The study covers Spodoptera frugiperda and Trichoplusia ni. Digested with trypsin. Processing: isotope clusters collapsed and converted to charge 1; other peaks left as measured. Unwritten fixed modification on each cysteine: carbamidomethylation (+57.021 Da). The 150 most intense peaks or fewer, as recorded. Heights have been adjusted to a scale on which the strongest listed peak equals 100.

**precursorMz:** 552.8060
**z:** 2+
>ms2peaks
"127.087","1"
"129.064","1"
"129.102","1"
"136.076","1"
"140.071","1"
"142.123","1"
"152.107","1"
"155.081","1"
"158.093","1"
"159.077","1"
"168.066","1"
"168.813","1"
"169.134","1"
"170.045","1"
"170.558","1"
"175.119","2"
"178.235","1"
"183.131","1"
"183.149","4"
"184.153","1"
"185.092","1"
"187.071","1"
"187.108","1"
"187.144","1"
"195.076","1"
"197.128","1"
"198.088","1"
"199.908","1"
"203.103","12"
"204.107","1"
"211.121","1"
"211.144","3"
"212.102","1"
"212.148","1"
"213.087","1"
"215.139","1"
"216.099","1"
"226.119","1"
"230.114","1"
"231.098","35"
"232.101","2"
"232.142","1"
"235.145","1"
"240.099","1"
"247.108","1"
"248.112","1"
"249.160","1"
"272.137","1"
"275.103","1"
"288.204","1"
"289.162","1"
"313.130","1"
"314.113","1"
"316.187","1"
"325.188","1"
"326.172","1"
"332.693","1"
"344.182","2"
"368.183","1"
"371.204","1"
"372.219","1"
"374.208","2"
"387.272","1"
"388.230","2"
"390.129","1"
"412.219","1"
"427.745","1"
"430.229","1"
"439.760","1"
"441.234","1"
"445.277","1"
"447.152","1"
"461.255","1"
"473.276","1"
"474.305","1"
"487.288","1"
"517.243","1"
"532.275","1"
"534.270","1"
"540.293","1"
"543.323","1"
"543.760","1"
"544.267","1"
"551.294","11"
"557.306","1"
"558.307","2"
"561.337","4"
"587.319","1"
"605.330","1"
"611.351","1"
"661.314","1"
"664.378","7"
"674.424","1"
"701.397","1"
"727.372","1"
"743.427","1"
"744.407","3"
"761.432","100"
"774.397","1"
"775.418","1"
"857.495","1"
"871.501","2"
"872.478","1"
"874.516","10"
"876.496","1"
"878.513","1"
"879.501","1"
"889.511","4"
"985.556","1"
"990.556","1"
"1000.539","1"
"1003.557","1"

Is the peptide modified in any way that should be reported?
Modifications to report: none.

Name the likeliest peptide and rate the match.
TEIPLYVNR
P(correct): 99%

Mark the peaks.
175.12 -> y1, 289.16 -> y2, 388.23 -> y3, 664.38 -> y5, 332.69 -> y5^2, 761.43 -> y6, 874.52 -> y7, 1003.56 -> y8, 231.10 -> b2, 344.18 -> b3, 441.23 -> b4, 158.09 -> y1-NH3, 272.14 -> y2-NH3, 371.20 -> y3-NH3, 534.27 -> y4-NH3, 744.41 -> y6-NH3, 857.50 -> y7-NH3, 985.56 -> y8-H2O, 213.09 -> b2-H2O, 326.17 -> b3-H2O, 203.10 -> a2, 316.19 -> a3, 183.15 -> internal IP-CO, 211.14 -> internal IP, 374.21 -> internal PLY, 473.28 -> internal PLYV, 587.32 -> internal PLYVN, 136.08 -> imm Y, 184.15 -> internal IP-CO isotope, 204.11 -> a2 isotope, 212.15 -> internal IP isotope, 232.10 -> b2 isotope

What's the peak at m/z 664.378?
The peak at m/z 664.378 is assigned to y5, which represents the last 5 residues (LYVNR), charge 1+.

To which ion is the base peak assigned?
The m/z 761.432 peak is y6, meaning the last 6 residues (PLYVNR), charge 1+.